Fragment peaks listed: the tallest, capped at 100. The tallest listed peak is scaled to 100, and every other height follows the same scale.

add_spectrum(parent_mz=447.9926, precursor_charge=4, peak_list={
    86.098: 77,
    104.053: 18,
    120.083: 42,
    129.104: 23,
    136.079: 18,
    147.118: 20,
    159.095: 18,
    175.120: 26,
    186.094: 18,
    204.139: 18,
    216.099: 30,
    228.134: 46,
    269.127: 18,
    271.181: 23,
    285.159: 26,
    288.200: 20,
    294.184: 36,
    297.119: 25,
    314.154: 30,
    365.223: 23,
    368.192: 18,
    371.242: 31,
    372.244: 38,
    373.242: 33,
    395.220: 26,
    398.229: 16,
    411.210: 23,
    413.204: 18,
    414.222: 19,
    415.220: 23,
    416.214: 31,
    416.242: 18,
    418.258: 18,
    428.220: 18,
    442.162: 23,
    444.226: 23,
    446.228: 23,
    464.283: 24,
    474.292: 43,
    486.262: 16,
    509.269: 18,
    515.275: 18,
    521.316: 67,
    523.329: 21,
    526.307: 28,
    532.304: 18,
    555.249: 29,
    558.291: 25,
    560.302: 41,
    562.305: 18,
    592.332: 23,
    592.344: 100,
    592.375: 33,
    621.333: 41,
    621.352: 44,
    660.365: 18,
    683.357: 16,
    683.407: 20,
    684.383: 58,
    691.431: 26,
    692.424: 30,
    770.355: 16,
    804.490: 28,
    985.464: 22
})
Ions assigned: y6 at 592.344, immonium L/I at 86.098, y5 at 521.316, b2 at 228.134, immonium F at 120.083, y2 at 294.184, b6 at 526.307, y8 at 804.490, b3 at 285.159, y7 at 691.431, y4 at 464.283, y1-H2O at 129.104, y3 at 365.223, b10 at 985.464, b6-NH3 at 509.269, b8 at 770.355
What it could be: {"VQGGALEDSQLVAGVAFK": 0.99}
PTMs: none
Theoretical neutral mass: 1787.9418 Da
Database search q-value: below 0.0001
Source protein: T-complex protein 1 subunit eta (CCT7, Q99832)
Protein positions: 200-217
Order not fixed by the main ion series: V1-Q2, G4-L6, E7-D8, S9-Q10, F17-K18

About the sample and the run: The sample was taken from Homo sapiens. Sample details: material: induced pluripotent stem cells; strain: 32R1-P32. Digestion was done with trypsin. Measurements were performed with TripleTOF 5600 as the instrument.